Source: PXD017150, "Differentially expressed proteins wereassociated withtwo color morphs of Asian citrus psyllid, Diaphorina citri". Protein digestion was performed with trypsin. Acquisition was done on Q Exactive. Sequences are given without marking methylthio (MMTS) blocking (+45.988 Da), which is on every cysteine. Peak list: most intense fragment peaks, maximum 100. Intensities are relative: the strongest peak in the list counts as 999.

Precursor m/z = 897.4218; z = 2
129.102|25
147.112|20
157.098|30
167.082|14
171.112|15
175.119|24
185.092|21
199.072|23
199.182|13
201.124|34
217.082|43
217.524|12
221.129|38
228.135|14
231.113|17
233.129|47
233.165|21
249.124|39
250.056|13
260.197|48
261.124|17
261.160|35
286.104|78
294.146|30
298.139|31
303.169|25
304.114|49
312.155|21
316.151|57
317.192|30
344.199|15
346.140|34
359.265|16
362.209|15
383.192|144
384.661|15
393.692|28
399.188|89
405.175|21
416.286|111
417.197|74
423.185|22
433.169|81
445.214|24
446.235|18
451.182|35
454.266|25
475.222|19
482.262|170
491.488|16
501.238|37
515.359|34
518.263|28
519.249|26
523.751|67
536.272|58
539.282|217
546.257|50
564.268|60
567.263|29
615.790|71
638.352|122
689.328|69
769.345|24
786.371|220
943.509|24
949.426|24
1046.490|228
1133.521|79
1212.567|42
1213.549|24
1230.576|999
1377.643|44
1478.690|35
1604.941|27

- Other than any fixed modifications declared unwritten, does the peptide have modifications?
  Modifications to report: none.

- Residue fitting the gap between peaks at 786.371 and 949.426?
  The peaks are 163.055 apart, matching tyrosine (Y) with residue mass 163.063.

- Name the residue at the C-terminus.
  Arginine, R.

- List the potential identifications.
  LSDTFPSPYPNEEAAR [0.99]

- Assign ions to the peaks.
  - 157.10: internal PS-CO
- 167.08: internal PS-H2O
- 175.12: y1
- 185.09: internal PS
- 199.07: internal DT-H2O
- 201.12: b2
- 217.08: internal DT
- 221.13: internal TF-CO
- 231.11: internal TF-H2O
- 233.13: internal PY-CO
- 249.12: internal TF
- 261.12: internal PY
- 286.10: internal SDT-H2O
- 298.14: b3-H2O
- 304.11: internal SDT
- 316.15: b3
- 317.19: y3
- 399.19: b4-H2O
- 417.20: b4
- 446.24: y4
- 451.18: internal SDTF
- 475.22: y8²⁺
- 523.75: y9²⁺
- 536.27: a5
- 546.26: b5-H2O
- 564.27: b5
- 567.26: y10²⁺
- 615.79: y11²⁺
- 689.33: y6
- 769.35: y7-NH3
- 786.37: y7
- 949.43: y8
- 1046.49: y9
- 1133.52: y10
- 1212.57: y11-H2O
- 1213.55: y11-NH3
- 1230.58: y11
- 1377.64: y12
- 1478.69: y13